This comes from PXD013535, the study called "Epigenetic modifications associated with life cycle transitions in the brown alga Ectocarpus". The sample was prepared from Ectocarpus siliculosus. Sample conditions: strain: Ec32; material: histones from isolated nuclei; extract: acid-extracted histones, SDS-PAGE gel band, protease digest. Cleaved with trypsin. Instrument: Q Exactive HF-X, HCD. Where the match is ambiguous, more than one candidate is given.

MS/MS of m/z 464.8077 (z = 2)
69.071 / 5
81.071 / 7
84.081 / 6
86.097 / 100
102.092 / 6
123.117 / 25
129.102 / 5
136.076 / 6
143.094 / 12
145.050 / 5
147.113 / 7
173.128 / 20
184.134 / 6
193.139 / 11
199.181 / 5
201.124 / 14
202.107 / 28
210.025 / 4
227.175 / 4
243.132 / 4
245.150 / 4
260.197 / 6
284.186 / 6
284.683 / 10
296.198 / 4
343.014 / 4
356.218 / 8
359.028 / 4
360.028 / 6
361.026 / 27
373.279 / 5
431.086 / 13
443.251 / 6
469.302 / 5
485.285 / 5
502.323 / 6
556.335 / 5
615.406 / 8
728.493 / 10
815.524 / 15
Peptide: ISLIELLK
Match confidence: 99%
Competing matches: none
Chemical formula: C44H81N9O12
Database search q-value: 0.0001
Species: Ectocarpus siliculosus
Neutral mass: 927.601 Da
Stretches of unproven order: none
Annotated peaks:
84.08 → K-NH3 immonium
86.10 → L/I immonium
129.10 → y1-H2O
147.11 → y1
173.13 → a2
199.18 → LI-CO internal
201.12 → b2
227.18 → LI internal
243.13 → IE internal
260.20 → y2
296.20 → b3-H2O
356.22 → LIE internal
373.28 → y3
443.25 → SLIE internal
469.30 → LIEL internal
502.32 → y4
556.34 → b5
615.41 → y5
728.49 → y6
815.52 → y7